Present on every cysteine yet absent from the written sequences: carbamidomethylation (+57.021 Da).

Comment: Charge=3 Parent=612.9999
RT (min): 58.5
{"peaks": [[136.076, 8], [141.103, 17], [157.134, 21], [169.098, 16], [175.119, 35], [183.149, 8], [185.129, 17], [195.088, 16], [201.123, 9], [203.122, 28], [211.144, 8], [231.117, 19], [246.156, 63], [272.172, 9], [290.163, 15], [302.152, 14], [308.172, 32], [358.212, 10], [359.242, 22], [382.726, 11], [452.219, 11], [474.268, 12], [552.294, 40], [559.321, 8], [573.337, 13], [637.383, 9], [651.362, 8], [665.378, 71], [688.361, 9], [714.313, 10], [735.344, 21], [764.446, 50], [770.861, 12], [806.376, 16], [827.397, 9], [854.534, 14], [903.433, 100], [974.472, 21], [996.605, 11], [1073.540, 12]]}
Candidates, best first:
1. HGIPFIVVAPASTWDAR: 0.99
Elemental formula: C86H129N23O22
Precursor mass error: +5.2 ppm
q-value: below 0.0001
Neutral mass: 1835.978 Da
Ion assignments: 903.433 is y8, 665.378 is b6, 246.156 is y2, 764.446 is b7, 552.294 is b5, 175.119 is y1, 308.172 is b3, 974.472 is y9, 735.344 is y6, 141.103 is AP-CO internal, 806.376 is y7, 169.098 is AP internal, 195.088 is b2, 290.163 is b3-H2O, 1073.540 is y10, 382.726 is b7^2+, 452.219 is y8^2+, 358.212 is IPF internal, 637.383 is a6, 211.144 is IP internal, 183.149 is IP-CO internal

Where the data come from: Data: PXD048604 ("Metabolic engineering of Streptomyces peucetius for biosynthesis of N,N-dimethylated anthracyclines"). The sample is from Streptomyces peucetius subsp. caesius. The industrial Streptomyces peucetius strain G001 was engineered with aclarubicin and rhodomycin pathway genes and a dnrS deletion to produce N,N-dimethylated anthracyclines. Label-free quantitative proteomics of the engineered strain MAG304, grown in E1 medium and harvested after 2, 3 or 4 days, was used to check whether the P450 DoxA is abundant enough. enzyme=trypsin. Fragmentation by HCD; spectra measured on Q Exactive HF.